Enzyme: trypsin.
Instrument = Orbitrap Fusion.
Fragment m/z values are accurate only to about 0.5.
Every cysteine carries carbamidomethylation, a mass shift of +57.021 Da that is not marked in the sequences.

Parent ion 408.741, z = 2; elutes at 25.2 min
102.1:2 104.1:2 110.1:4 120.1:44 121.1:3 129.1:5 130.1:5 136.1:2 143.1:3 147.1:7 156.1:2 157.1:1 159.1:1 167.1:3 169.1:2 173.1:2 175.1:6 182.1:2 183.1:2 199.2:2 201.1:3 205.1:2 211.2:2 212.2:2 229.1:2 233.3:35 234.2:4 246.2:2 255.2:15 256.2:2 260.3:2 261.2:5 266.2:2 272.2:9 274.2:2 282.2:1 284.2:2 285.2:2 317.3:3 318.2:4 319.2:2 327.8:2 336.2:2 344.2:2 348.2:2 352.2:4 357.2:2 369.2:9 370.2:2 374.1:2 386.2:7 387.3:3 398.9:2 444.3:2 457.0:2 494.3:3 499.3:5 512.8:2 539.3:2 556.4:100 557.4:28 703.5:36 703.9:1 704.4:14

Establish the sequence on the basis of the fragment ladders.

The precursor has m/z 408.741 and charge 2+, which gives a neutral mass of 815.467 Da.

y series, read from the C-terminus, beginning at water plus a proton (19.018):
y1 175.1: +156.1 = R
y2 272.2: +97.1 = P
y3 386.2: +114.0 = N
y4 499.3: +113.1 = L/I
y5 556.4: +57.1 = G
y6 703.5: +147.1 = F
From the last y ion to the intact peptide (MH+): 113.0 = L/I

From a start of one proton (1.007), the b ions read from the N-terminal end:
b2 261.2: +260.2 = a mass that would fit E + M, or F + L/I, or L/I + M(+15.99), or P + Y
b3 318.2: +57.0 = G

The peptide in the match is LFGINPR, at 815.465 Da by calculation. Telling L from I takes more than these masses.

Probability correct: 99%
Matched peaks: 120.1 is imm(F), 175.1 is y1, 233.3 is a2, 255.2 is y2-NH3, 261.2 is b2, 272.2 is y2, 318.2 is b3, 352.2 is y6++, 369.2 is y3-NH3, 370.2 is y3-NH3 isotope, 386.2 is y3, 499.3 is y4, 539.3 is y5-NH3, 556.4 is y5, 557.4 is y5 isotope, 703.5 is y6